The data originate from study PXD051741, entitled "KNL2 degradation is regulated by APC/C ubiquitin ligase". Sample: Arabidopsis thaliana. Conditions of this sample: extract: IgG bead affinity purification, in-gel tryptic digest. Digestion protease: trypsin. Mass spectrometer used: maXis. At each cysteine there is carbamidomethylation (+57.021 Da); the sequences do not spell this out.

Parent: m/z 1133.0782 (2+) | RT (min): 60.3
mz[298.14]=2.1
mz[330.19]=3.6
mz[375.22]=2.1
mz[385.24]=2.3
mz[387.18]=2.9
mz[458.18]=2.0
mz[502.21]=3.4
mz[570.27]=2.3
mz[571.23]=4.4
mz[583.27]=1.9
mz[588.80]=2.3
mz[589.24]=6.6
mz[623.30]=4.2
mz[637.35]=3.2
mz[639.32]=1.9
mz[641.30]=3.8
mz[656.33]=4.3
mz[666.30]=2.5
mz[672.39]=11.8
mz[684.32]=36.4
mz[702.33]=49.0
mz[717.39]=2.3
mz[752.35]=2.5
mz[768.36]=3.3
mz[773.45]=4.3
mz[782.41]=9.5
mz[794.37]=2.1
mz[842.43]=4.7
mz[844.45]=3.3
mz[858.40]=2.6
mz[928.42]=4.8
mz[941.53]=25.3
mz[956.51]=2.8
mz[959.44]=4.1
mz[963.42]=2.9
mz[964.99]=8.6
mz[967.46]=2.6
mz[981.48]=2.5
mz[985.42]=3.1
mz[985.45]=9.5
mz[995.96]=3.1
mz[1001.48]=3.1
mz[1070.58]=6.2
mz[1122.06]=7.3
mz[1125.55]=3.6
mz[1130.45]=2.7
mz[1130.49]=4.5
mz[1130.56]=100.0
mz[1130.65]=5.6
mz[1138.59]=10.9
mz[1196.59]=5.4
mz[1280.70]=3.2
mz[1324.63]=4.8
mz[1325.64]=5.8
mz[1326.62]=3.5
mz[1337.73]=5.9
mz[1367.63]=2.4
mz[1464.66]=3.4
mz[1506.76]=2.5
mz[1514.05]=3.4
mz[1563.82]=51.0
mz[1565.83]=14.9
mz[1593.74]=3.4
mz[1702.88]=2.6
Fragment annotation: 375.22 -> y3 | 672.39 -> y6 | 773.45 -> y7 | 941.53 -> y9 | 1070.58 -> y10 | 1280.70 -> y12 | 1337.73 -> y13 | 1563.82 -> y15 | 782.41 -> y15(2+) | 502.21 -> b5 | 589.24 -> b6 | 702.33 -> b7 | 928.42 -> b9 | 985.45 -> b10 | 1324.63 -> b13 | 571.23 -> b6-H2O | 684.32 -> b7-H2O | 298.14 -> internal-EPA | 623.30 -> internal-PEGPIE | 1325.64 -> b13 13C
Match: DIGDTSLPEGPIEPATPLSEVK
Estimated confidence: 0.90
Alternative assignments: -
Modified residues: none; Explained intensity: 49%; Source protein: Glycylpeptide N-tetradecanoyltransferase 1 (NMT1, Q9LTR9); Species: Arabidopsis thaliana